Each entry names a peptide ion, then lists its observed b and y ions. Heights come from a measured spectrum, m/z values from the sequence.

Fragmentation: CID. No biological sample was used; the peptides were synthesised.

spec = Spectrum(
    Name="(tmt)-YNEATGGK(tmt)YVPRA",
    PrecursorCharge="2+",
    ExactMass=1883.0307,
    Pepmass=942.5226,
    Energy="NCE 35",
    productMz=[343.2088, 393.2336, 442.2773, 481.8029, 507.2765, 510.3136, 538.8243, 589.3481, 605.3406, 624.8668, 636.3190, 640.3560, 689.3880, 707.3562, 721.8876, 746.4095, 771.4219, 808.4039, 819.9482, 865.4253, 897.9988, 922.4468, 962.5984, 1019.6199, 1076.6414, 1177.6891, 1248.7262, 1279.7047, 1377.7688, 1442.7679, 1491.8118, 1541.8364, 1638.8892],
    intensity=[17, 20, 12, 2, 26, 1, 5, 8, 12, 20, 68, 47, 8, 49, 54, 14, 100, 21, 10, 49, 54, 14, 7, 15, 43, 50, 76, 14, 18, 20, 39, 31, 5],
    ion=["y3+", "b1+", "y4+", "y6++", "b2+", "y7++", "y8++", "y9++", "y5+", "y10++", "b3+", "b8++", "y11++", "b4+", "b9++", "y12++", "b10++", "b5+", "b11++", "b6+", "b12++", "b7+", "y6+", "y7+", "y8+", "y9+", "y10+", "b8+", "y11+", "b9+", "y12+", "b10+", "b11+"]
)

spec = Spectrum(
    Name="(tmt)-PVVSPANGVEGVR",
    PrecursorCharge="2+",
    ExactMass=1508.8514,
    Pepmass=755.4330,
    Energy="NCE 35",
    productMz=[331.2088, 401.2143, 426.2914, 460.2514, 525.3598, 542.7909, 559.3198, 592.3251, 612.3918, 616.3413, 709.4446, 730.3842, 780.4817, 801.4213, 894.5247, 898.4741, 951.5461, 985.5061, 1050.6145, 1084.5746, 1179.6571, 1183.6429, 1236.6786, 1335.7469],
    intensity=[34, 2, 63, 4, 64, 2, 2, 3, 68, 49, 4, 10, 11, 4, 14, 74, 13, 100, 18, 57, 30, 12, 6, 17],
    ion=["y3+", "y8++", "b2+", "y4+", "b3+", "y11++", "y5+", "y12++", "b4+", "y6+", "b5+", "y7+", "b6+", "y8+", "b7+", "y9+", "b8+", "y10+", "b9+", "y11+", "b10+", "y12+", "b11+", "b12+"]
)

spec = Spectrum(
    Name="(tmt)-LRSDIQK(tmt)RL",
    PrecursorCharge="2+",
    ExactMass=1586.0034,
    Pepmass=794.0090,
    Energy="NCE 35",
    productMz=[343.2543, 499.3554, 544.8349, 586.3874, 622.8854, 645.4609, 650.4111, 701.4144, 728.4617, 773.5195, 814.4984, 886.6036, 942.5570, 1001.6305, 1088.6625, 1299.8149],
    intensity=[2, 6, 1, 3, 3, 4, 7, 60, 100, 16, 1, 56, 2, 3, 8, 2],
    ion=["b1+", "b2+", "y7++", "b3+", "y8++", "y3+", "b7++", "b4+", "b8++", "y4+", "b5+", "y5+", "b6+", "y6+", "y7+", "b7+"]
)

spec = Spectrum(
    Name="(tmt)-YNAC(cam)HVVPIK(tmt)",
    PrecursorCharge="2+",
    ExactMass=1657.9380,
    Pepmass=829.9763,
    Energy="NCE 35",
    productMz=[376.2757, 393.2336, 438.2052, 487.7394, 489.3598, 507.2765, 537.2736, 541.3231, 578.3136, 585.8000, 586.4125, 633.8632, 685.4810, 738.3442, 784.5494, 875.4031, 921.6083, 974.4716, 1073.5399, 1081.6389, 1152.6760, 1266.7190, 1283.6768],
    intensity=[23, 3, 2, 2, 2, 7, 1, 1, 6, 4, 100, 1, 35, 14, 17, 26, 10, 42, 68, 4, 3, 3, 8],
    ion=["y1+", "b1+", "b5++", "b6++", "y2+", "b2+", "b7++", "y7++", "b3+", "b8++", "y3+", "y9++", "y4+", "b4+", "y5+", "b5+", "y6+", "b6+", "b7+", "y7+", "y8+", "y9+", "b9+"]
)

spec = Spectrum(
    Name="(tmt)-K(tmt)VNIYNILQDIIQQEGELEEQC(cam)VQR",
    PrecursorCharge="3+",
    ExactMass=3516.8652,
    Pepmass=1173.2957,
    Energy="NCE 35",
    productMz=[343.7519, 400.7733, 402.2459, 474.7138, 538.8470, 562.2766, 595.8685, 624.2879, 652.4105, 688.8091, 690.3351, 708.9526, 752.8384, 772.9819, 816.8677, 819.3777, 830.4954, 873.4098, 887.0374, 913.6235, 929.9518, 943.5794, 948.4203, 987.4653, 1007.6087, 1051.4946, 1061.5044, 1071.6379, 1076.6869, 1108.0366, 1136.1593, 1190.5470, 1229.1913, 1247.5685, 1285.7334, 1303.1317, 1303.8138, 1350.2546, 1359.6738, 1376.6111, 1414.7759, 1416.6953, 1416.8979, 1466.2295, 1478.8052, 1504.6697, 1544.9564, 1608.3547, 1632.7283, 1659.9834, 1672.3840, 1745.8123, 1773.0675, 1858.8964, 1886.1515],
    intensity=[3, 4, 6, 1, 3, 21, 6, 1, 12, 4, 20, 1, 7, 19, 12, 38, 76, 17, 62, 9, 19, 67, 38, 21, 21, 13, 33, 100, 47, 20, 79, 10, 71, 51, 77, 9, 6, 71, 6, 26, 16, 5, 7, 1, 57, 19, 10, 27, 29, 11, 28, 16, 6, 3, 22],
    ion=["b2++", "b3++", "y3+", "y7++", "b5++", "y4+", "b6++", "y10++", "b7++", "y11++", "y5+", "b8++", "y12++", "b9++", "y13++", "y6+", "b10++", "y14++", "b11++", "b4+", "y15++", "b12++", "y7+", "y16++", "b13++", "y17++", "y8+", "b14++", "b5+", "y18++", "b15++", "y9+", "b17++", "y10+", "b18++", "y21++", "b7+", "b19++", "y22++", "y11+", "b20++", "y23++", "b8+", "y24++", "b21++", "y12+", "b9+", "b23++", "y13+", "b10+", "b24++", "y14+", "b11+", "y15+", "b12+"]
)

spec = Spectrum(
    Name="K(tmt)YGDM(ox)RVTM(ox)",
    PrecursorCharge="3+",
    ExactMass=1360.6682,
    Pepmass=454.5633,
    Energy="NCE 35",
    productMz=[166.0532, 261.1679, 261.6389, 267.1009, 289.6786, 335.1566, 347.1921, 366.1693, 392.6700, 421.1808, 498.7603, 502.7124, 521.3285, 522.2704, 548.2946, 578.3500, 598.8184, 669.3058, 693.3769, 784.3328, 841.3542],
    intensity=[28, 5, 2, 43, 5, 16, 17, 7, 25, 100, 13, 5, 48, 26, 86, 14, 96, 11, 9, 4, 9],
    ion=["y1+", "b2++", "y4++", "y2+", "b3++", "y5++", "b4++", "y3+", "y6++", "y7++", "b6++", "y8++", "b2+", "y4+", "b7++", "b3+", "b8++", "y5+", "b4+", "y6+", "y7+"]
)

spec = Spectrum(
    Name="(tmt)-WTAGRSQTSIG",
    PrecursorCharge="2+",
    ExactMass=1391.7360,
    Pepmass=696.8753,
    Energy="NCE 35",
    productMz=[377.2031, 401.2321, 416.2495, 444.7481, 489.2542, 505.2617, 508.7774, 517.2972, 559.3012, 588.3343, 592.2937, 602.8173, 645.3558, 659.3593, 748.3948, 801.4569, 805.4163, 876.4534, 888.4889, 977.5010, 1016.5475, 1117.5952, 1204.6272],
    intensity=[2, 10, 31, 9, 4, 2, 15, 21, 17, 29, 3, 90, 87, 100, 3, 10, 15, 26, 3, 63, 6, 3, 8],
    ion=["y4+", "b5++", "b1+", "b6++", "y10++", "y5+", "b7++", "b2+", "b8++", "b3+", "y6+", "b9++", "b4+", "b10++", "y7+", "b5+", "y8+", "y9+", "b6+", "y10+", "b7+", "b8+", "b9+"]
)

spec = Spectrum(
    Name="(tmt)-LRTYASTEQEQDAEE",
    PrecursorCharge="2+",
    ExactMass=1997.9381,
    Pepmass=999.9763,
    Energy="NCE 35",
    productMz=[499.3554, 576.3165, 640.3458, 704.8671, 763.4664, 768.8964, 826.4099, 828.8528, 834.5035, 848.3268, 861.9285, 921.5355, 926.4498, 977.3694, 1022.5832, 1151.6259, 1279.6843, 1408.7269, 1536.7855],
    intensity=[1, 4, 5, 11, 3, 12, 100, 1, 5, 3, 24, 3, 42, 2, 2, 10, 4, 6, 2],
    ion=["b2+", "b8++", "b9++", "b10++", "b4+", "b11++", "b12++", "y14++", "b5+", "y7+", "b13++", "b6+", "b14++", "y8+", "b7+", "b8+", "b9+", "b10+", "b11+"]
)